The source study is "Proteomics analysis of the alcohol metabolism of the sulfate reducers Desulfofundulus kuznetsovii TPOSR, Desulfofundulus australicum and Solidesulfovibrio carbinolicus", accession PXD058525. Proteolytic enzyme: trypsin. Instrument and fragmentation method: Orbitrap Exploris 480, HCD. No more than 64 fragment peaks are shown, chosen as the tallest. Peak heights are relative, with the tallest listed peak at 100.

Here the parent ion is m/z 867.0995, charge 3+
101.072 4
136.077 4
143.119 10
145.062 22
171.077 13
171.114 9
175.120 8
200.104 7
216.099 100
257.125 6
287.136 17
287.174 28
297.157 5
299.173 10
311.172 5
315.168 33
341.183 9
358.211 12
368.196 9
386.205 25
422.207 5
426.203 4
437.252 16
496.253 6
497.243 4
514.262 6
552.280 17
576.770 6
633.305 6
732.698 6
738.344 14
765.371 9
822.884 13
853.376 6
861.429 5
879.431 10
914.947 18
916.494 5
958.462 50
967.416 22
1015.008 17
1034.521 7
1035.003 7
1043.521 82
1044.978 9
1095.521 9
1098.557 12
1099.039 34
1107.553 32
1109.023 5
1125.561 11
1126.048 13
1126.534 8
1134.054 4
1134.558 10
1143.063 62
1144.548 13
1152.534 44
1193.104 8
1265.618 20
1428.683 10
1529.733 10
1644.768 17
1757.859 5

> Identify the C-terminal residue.
Arginine [R].

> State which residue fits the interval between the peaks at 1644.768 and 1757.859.
The gap comes to 113.091. The residue that fits is leucine or isoleucine (L/I), residue mass 113.084.

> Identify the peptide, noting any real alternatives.
1) SGAVAQGLSAIN[+0.9840]TYLGKNDADDYVR [very high]

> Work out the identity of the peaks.
216.099 b3 | 1043.521 y19²⁺ | 1143.063 y21²⁺ | 958.462 y17²⁺ | 1152.534 y10 | 1099.039 y20-NH3²⁺ | 315.168 b4 | 1107.553 y20²⁺ | 287.174 a4 | 386.205 b5 | 145.062 b2 | 967.416 y8 | 1265.618 y11 | 914.947 y16²⁺ | 552.280 y4 | 1015.008 y18²⁺ | 1644.768 y14 | 437.252 y3 | 738.344 y6 | 822.884 y14²⁺ | 358.211 a5 | 1134.558 y21-NH3²⁺ | 879.431 y15²⁺ | 143.119 int(AV-CO) | 1529.733 y13 | 1428.683 y12 | 299.173 int(VAQ) | 765.371 y13²⁺ | 171.114 int(AV) | 1095.521 y9 | 368.196 b5-H2O | 175.120 y1 | 1035.003 y19-NH3²⁺ | 200.104 int(AQ) | 853.376 y7 | 257.125 int(AQG) | 633.305 y11²⁺ | 514.262 b6 | 496.253 b6-H2O | 576.770 y10²⁺ | 297.157 b4-H2O | 861.429 precursor-NH3³⁺ | 1757.859 y15 | 497.243 b6-NH3 | 136.077 immonium Y | 1134.054 y21-H2O²⁺ | 101.072 immonium Q